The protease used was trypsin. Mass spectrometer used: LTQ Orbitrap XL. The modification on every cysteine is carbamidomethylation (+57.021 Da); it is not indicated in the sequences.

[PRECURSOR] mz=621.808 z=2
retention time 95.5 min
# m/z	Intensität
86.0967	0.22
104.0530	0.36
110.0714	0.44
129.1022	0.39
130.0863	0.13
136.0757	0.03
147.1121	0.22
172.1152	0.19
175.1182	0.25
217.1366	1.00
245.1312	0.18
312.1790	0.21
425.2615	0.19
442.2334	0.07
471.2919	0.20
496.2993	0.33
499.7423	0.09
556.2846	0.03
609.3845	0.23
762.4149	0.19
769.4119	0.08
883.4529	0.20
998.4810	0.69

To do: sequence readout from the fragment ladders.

The neutral mass of the precursor (m/z 621.808, 2+) is 1241.601 Da.

With water plus a proton (19.018) as the starting point, the y ladder from the C-terminus reads:
y1 175.1182: +156.1004 = R
y2 312.1790: +137.0608 = H
y3 425.2615: +113.0825 = L/I
y4 496.2993: +71.0378 = A
y5 609.3845: +113.0852 = L/I
y6 769.4119: +160.0274 = C(+57.02)
y7 883.4529: +114.0410 = N
y8 998.4810: +115.0281 = D
The gap from the last y ion to the whole peptide (MH+) is 244.13, which corresponds to perhaps F + P, or L/I + M (order unknown)

Partial sequence: [244.13 Da]DNCLALHR. Each L may be isoleucine.

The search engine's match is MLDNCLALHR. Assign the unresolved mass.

ML accounts for the 244.13 gap (calc. 244.125).
The whole peptide comes to 1241.601 Da, against 1241.601 measured.

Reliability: high, 99%
Peak assignments: a2 (217.14), y8 (998.48), Imm-H (110.07), Imm-M (104.05), y4 (496.30), y1 (175.12), y5 (609.38), Imm-L/I (86.10), y2 (312.18), y7 (883.45), y3 (425.26), b2 (245.13), y8^2 (499.74), y6 (769.41), y7^2 (442.23), y9^2 (556.28)